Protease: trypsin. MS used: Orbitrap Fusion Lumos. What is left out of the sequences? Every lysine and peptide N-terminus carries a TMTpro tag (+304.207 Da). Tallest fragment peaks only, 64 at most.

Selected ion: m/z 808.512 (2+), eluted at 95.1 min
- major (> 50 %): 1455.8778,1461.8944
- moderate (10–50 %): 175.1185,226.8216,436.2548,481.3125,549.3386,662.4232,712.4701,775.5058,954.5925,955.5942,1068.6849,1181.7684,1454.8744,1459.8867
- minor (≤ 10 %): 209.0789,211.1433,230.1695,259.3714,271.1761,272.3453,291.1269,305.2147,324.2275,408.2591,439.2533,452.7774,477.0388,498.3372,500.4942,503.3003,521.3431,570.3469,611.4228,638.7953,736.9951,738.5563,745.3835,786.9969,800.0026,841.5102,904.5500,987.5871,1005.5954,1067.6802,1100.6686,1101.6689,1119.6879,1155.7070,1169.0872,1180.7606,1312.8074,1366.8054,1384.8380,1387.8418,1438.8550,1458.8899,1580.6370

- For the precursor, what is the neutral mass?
  With 1.00728 as the proton mass, (m/z − 1.00728) × 2 = 1615.009 Da.

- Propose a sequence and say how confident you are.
  1. MLIIETLPLLR, probability 0.99

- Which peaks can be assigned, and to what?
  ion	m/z
y1	175.1185
y4	498.3372
y5	611.4228
y6	712.4701
y7	841.5102
y8	954.5925
y9	1067.6802
y10	1180.7606
b1	436.2548
b2	549.3386
b3	662.4232
b4	775.5058
b5	904.5500
b6	1005.5954
y2-NH3	271.1761
y4-NH3	481.3125
b6-H2O	987.5871
b7-H2O	1100.6686
a1	408.2591
a2	521.3431
parent-NH3++	800.0026
int(LPL)	324.2275
cleaved tag	305.2147
y8 iso1	955.5942
b7-H2O iso1	1101.6689

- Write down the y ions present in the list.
  y1, y4, y5, y6, y7, y8, y9 and y10.